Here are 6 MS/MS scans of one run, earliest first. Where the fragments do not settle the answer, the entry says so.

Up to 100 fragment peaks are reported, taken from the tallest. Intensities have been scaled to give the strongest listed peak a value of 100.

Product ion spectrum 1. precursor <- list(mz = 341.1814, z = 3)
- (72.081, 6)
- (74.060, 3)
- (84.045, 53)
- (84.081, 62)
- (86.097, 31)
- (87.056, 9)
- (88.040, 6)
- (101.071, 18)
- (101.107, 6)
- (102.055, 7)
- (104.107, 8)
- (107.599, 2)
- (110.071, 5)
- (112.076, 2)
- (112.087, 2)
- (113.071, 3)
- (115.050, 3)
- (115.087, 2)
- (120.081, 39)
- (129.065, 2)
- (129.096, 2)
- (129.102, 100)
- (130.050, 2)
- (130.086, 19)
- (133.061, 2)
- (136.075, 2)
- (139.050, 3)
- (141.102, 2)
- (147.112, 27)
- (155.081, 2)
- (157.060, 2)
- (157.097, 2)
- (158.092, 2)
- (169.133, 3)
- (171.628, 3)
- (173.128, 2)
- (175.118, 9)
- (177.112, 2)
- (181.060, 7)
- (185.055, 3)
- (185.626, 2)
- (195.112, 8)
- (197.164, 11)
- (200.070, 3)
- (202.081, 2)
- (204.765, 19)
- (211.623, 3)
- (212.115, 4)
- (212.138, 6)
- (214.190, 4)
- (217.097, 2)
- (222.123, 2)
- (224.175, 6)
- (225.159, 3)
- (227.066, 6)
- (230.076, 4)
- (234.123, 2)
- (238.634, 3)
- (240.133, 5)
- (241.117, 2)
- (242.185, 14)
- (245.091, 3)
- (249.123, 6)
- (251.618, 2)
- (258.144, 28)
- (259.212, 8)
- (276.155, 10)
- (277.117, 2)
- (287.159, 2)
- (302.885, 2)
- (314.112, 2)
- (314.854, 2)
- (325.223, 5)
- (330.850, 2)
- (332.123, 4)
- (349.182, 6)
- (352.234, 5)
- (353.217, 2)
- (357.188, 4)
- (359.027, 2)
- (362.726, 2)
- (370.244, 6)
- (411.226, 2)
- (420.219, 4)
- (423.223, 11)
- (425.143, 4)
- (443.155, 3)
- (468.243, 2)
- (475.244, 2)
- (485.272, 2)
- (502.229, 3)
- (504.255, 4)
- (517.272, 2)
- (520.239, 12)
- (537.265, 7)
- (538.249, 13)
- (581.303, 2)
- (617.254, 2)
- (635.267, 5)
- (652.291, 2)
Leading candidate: KIQN(+0.98)NFEK - highly likely
PTMs: deamidation on N4; Mass error: -1.6 ppm; Source protein: Glycogen debranching enzyme (Agl, F8VPN4); Protein's organism: Mus musculus
Explained peaks:
y1²⁺	74.060
immonium E-H2O	84.045
immonium K-NH3	84.081
immonium L/I	86.097
immonium N	87.056
immonium Q	101.071
a1	101.107
immonium E	102.055
immonium F	120.081
y1-H2O	129.102
y1-NH3	130.086
y1	147.112
b3-NH3²⁺	177.112
b3²⁺	185.626
y3²⁺	212.115
a2	214.190
b2-H2O	224.175
b2-NH3	225.159
b2	242.185
y2-H2O	258.144
y2	276.155
b3-H2O	352.234
b3-NH3	353.217
b3	370.244
y3	423.223
b4-NH3	468.243
b4	485.272
y4-NH3	520.239
y4	537.265
b5-H2O	581.303
y5-NH3	635.267
y5	652.291

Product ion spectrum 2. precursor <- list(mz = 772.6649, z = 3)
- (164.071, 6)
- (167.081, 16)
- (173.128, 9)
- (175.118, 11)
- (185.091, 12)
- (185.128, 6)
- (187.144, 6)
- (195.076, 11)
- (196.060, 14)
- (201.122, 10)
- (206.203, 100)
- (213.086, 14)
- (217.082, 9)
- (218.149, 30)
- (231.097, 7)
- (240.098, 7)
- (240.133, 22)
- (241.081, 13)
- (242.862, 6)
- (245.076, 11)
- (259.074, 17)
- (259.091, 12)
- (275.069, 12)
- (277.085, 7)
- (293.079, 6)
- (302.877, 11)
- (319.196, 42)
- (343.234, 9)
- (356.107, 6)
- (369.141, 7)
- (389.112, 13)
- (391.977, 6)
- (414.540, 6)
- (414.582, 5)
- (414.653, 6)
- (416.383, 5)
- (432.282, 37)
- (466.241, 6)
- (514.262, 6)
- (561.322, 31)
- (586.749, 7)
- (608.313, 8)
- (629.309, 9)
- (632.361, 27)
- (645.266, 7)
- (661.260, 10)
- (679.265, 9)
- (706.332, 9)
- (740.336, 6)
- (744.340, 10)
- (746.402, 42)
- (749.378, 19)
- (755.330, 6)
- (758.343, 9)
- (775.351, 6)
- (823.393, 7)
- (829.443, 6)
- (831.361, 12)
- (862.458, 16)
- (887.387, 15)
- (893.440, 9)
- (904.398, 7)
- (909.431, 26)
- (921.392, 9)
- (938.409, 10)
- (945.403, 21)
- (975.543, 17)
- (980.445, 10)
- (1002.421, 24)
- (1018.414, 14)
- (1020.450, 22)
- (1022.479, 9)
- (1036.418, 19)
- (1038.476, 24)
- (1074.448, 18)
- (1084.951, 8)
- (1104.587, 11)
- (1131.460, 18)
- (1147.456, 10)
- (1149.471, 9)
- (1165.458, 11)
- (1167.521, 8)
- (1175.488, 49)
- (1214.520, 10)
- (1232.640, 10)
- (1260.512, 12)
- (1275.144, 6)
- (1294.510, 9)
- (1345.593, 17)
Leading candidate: EM(+31.99)TERLEDEEEM(+15.99)NAELTAK - highly likely
PTMs: dioxidation on M2 and oxidation on M12; Mass error: -2.3 ppm
Explained peaks:
y2-NH3	201.122
y2	218.149
b2-H2O	275.069
b2	293.079
y3	319.196
y4	432.282
internal RLED	514.262
y5	561.322
y6	632.361
b5-H2O	661.260
b5	679.265
y7	746.402
y8-CH4SO	829.443
y8	893.440
b7	921.392
b8-H2O	1018.414
y9	1022.479
b8	1036.418
y18-H2O²⁺	1084.951
b9-H2O	1147.456
b9	1165.458
b10	1294.510

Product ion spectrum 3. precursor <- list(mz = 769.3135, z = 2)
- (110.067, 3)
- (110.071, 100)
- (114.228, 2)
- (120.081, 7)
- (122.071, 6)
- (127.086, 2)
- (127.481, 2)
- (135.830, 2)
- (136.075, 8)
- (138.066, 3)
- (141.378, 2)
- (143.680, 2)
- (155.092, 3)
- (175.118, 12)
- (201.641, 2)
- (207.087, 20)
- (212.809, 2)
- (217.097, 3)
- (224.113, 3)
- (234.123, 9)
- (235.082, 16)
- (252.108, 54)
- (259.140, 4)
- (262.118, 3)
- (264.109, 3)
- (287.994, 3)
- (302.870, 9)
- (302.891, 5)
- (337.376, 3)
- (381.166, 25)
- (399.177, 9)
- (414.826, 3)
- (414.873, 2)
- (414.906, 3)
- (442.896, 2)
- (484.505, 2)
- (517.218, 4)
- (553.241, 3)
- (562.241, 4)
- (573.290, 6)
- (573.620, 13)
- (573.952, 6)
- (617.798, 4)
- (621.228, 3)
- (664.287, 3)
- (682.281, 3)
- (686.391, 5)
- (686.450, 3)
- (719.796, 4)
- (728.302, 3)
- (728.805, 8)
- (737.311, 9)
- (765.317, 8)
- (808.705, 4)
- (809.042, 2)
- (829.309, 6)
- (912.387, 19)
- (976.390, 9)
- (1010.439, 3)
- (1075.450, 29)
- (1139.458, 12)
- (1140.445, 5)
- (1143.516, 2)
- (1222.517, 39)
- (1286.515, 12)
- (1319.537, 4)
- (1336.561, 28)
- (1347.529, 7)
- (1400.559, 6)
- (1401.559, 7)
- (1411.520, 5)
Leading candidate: HNFYFM(+15.99)EM(+31.99)NTR - highly likely
PTMs: oxidation on M6 and dioxidation on M8; Mass error: -0.1 ppm; Source protein: Methylcrotonoyl-CoA carboxylase subunit alpha, mitochondrial (Mccc1, Q99MR8); Protein's organism: Mus musculus
Explained peaks:
immonium H	110.071
immonium F	120.081
immonium Y	136.075
y1	175.118
a2	224.113
internal NF-CO	234.123
b2-NH3	235.082
b2	252.108
y2-NH3	259.140
internal NF	262.118
b3-H2O	381.166
b3	399.177
y4	553.241
b4	562.241
y5	682.281
precursor-CH4SO²⁺	737.311
y6-CH4SO	765.317
y6	829.309
y7-CH4SO	912.387
y7	976.390
y8-CH4SO	1075.450
y8	1139.458
y9-CH4SO	1222.517
y9	1286.515
y10-CH4SO	1336.561
y10	1400.559
y10 isotope	1401.559

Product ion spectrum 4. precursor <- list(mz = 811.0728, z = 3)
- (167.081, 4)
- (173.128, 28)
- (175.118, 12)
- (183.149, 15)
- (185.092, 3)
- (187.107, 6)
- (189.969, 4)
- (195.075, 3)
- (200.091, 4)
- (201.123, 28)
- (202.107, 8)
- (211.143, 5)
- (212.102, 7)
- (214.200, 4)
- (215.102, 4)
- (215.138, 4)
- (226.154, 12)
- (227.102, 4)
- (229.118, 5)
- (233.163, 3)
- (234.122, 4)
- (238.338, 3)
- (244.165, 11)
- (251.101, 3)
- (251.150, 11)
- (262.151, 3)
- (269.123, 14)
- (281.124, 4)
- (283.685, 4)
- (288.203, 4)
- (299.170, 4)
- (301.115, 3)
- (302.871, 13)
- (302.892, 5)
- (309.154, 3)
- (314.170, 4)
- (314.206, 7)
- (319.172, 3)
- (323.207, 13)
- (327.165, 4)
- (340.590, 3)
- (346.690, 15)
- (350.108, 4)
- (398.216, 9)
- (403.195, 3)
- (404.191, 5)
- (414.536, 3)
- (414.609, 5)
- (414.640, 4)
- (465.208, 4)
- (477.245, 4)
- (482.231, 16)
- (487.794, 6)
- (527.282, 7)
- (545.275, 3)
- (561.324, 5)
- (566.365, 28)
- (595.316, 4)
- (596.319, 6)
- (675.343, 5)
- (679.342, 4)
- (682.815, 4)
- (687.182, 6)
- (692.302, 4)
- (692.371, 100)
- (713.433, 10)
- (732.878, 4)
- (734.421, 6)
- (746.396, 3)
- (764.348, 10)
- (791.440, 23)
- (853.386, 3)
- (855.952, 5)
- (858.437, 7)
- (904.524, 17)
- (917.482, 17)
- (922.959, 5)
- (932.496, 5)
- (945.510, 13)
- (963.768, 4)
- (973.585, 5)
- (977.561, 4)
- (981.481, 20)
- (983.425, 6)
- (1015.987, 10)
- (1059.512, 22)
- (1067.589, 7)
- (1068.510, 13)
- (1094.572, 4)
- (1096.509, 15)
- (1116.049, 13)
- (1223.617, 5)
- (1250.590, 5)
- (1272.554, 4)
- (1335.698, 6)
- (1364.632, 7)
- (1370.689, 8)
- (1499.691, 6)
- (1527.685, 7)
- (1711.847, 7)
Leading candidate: SLLSGEETGSLPGNYLVPIYSGR + a sodium ion in place of a proton (+21.982 Da) (site open) - highly likely
Source protein: Myomesin-1 (Myom1, Q62234); Protein's organism: Mus musculus
Explained peaks:
a2	173.128
y1	175.118
internal LP-CO	183.149
b2	201.123
internal LP	211.143
internal YS	251.101
internal PGN	269.123
b3	314.206
y3	319.172
y6²⁺	346.690
y4-NH3	465.208
y4	482.231
y5	595.316
y6-NH3	675.343
y6	692.371
y7	791.440
y8	904.524
y17²⁺	922.959
b10	983.425
y19²⁺	1015.987
y20²⁺	1059.512
y9	1067.589
a11	1068.510
b11	1096.509
y21²⁺	1116.049
b13	1250.590
y12	1335.698
b14	1364.632
a15	1499.691
b15	1527.685

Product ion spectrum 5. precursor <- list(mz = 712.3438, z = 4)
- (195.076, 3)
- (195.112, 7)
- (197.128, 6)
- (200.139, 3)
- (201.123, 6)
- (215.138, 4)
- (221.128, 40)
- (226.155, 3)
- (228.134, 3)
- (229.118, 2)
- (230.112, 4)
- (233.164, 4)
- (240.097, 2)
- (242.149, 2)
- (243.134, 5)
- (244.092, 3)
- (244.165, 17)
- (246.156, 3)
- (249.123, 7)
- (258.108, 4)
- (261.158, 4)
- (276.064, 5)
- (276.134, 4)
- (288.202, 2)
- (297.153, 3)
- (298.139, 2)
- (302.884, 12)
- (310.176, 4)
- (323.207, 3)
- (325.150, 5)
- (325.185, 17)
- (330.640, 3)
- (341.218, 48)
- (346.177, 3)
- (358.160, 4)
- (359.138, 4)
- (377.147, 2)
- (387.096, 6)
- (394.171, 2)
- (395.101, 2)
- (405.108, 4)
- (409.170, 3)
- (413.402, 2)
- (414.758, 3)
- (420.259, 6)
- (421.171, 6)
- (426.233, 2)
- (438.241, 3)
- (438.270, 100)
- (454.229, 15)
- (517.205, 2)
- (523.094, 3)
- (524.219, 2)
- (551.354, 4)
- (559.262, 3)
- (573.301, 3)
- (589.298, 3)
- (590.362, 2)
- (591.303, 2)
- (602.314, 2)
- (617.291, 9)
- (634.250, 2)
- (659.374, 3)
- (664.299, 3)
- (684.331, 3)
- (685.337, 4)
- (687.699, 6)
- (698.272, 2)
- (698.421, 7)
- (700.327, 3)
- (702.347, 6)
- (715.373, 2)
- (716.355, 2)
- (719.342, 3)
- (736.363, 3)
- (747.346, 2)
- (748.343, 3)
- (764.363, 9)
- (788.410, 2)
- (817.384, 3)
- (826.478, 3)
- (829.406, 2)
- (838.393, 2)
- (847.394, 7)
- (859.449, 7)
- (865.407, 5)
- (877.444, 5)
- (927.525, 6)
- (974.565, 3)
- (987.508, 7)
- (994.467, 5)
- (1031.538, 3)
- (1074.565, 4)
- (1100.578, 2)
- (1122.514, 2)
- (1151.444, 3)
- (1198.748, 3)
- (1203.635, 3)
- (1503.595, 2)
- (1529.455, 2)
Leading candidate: TFPVQEYFLEDC(+57.02)IQM(+15.99)TQFIPPPK as its M+2 isotope - about even or TFPVQEYFLEDC(+57.02)IQ(+0.98)M(+15.99)TQFIPPPK as its M+1 isotope - about even
The extra dalton could be deamidation or an isotope peak.
Source protein: ATP-dependent RNA helicase A (Dhx9, O70133); Protein's organism: Mus musculus
Explained peaks (top candidate):
internal PP	195.112
internal PV	197.128
internal VQ-CO	200.139
internal LE-CO	215.138
a2	221.128
y2-H2O	226.155
internal VQ	228.134
internal TQ	230.112
internal FL-CO	233.164
internal QE-H2O	240.097
internal IQ	242.149
internal LE	243.134
y2	244.165
b2	249.123
internal QE	258.108
internal FL	261.158
internal DC(+57.02)	276.064
internal QF	276.134
y3-H2O	323.207
internal PVQ	325.185
y3	341.218
b3	346.177
internal LED	358.160
internal QM(+15.99)T-H2O	359.138
internal QM(+15.99)T	377.147
internal EDC(+57.02)-H2O	387.096
internal EDC(+57.02)	405.108
y4-H2O	420.259
internal QEY	421.171
y4	438.270
internal PVQE	454.229
internal DC(+57.02)IQ	517.205
internal M(+15.99)TQF	524.219
y5	551.354
b5	573.301
internal PVQEY	617.291
b6-H2O	684.331
b6-H2O isotope	685.337
y6	698.421
b6	702.347
internal PVQEYF	764.363
y7	826.478
b7-H2O	847.394
b7	865.407
y8	927.525
b8-H2O	994.467
y9	1074.565

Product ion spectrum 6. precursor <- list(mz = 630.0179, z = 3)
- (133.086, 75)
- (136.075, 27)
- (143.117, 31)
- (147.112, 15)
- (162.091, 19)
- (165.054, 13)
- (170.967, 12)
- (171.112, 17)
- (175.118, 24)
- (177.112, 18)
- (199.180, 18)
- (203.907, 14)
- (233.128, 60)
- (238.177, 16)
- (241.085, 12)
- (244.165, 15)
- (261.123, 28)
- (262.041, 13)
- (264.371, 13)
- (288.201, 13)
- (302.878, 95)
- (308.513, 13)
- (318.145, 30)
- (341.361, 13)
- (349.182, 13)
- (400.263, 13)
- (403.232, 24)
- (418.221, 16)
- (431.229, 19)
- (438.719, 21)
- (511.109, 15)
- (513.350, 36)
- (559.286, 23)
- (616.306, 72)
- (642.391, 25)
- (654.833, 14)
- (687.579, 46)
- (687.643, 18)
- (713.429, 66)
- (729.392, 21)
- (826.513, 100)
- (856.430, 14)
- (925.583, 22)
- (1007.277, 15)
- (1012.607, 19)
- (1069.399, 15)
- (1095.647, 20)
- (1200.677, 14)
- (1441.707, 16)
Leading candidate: (+26.02)-YAGLQGLM(+15.99)SVLAEIRPK - highly likely
PTMs: an acetaldehyde adduct on the N-terminus and oxidation on M8; Mass error: +1.6 ppm; Source protein: Glycogen debranching enzyme (Agl, F8VPN4); Protein's organism: Mus musculus
Explained peaks:
immonium Y	136.075
internal GL-CO	143.117
y1	147.112
a1	162.091
internal GL	171.112
a2	233.128
y2	244.165
b2	261.123
b3	318.145
y3	400.263
a4	403.232
b4	431.229
y4	513.350
b5	559.286
b6	616.306
y5	642.391
y6	713.429
b7	729.392
y7	826.513
y8	925.583
y9	1012.607
y10-CH4SO	1095.647

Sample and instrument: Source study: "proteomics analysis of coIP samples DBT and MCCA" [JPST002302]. The sample was taken from Mus musculus. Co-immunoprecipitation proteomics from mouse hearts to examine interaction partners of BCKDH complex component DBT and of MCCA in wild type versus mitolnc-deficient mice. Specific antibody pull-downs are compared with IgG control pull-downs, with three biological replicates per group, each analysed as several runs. The protein sample was treated with trypsin for digestion. Note that the data were acquired on Q Exactive with HCD fragmentation.